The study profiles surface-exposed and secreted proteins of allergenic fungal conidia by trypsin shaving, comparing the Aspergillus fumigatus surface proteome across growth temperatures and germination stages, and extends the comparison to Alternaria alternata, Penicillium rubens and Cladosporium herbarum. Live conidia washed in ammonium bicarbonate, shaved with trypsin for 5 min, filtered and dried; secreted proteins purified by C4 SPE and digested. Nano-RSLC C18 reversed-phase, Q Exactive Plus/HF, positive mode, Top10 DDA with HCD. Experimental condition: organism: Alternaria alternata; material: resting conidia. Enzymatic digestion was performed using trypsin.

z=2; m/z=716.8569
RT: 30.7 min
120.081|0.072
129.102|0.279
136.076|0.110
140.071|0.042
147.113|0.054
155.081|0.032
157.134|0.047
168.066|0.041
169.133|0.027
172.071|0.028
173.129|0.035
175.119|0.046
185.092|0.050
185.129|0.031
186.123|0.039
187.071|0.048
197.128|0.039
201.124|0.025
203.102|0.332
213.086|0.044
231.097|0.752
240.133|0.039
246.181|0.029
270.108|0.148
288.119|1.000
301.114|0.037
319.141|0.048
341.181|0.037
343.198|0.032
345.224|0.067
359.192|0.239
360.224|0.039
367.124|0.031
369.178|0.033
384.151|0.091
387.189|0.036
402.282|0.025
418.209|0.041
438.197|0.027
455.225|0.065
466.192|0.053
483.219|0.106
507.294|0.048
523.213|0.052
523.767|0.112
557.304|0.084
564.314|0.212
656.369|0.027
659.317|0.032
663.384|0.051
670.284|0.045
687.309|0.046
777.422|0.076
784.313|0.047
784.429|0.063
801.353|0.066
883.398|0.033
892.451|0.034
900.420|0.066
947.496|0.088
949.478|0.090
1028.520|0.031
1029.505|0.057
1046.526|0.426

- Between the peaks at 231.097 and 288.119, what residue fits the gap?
  It works out to 57.022, which fits glycine (G) (residue mass 57.021).

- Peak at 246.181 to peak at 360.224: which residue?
  Difference 114.043, in line with asparagine (N) (residue mass 114.043).

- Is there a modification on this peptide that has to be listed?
  No, none to report.

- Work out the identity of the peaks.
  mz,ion
147.113,y1+ +K
246.181,y2+ +V
360.224,y3+ +N
507.294,y4+ +F
564.314,y5+ +G
663.384,y6+ +V
777.422,y7+ +N
892.451,y8+ +D
949.478,y9+ +G
1046.526,y10+ +P
523.767,y10++
231.097,b2+ +TE
288.119,b3+ +G
387.189,b4+ +V
129.102,y1-H2O+
343.198,y3-NH3+
1028.520,y10-H2O+
1029.505,y10-NH3+
213.086,b2-H2O+
270.108,b3-H2O+
369.178,b4-H2O+
203.102,a2+
359.192,a4+
155.081,int(PG)
169.133,int(VP-CO)
187.071,int(EG)
197.128,int(VP)
319.141,int(GFN)
384.151,int(PGDN)
418.209,int(NVGF)
483.219,int(PGDNV)
120.081,immonium F

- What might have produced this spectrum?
  TEGVPGDNVGFNVK (confidence 99%)

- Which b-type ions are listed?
  b2, b3 and b4.

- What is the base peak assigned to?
  m/z 288.119 is b3+: the first 3 residues (TEG), charge 1+.

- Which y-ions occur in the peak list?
  y1, y2, y3, y4, y5, y6, y7, y8, y9 and y10.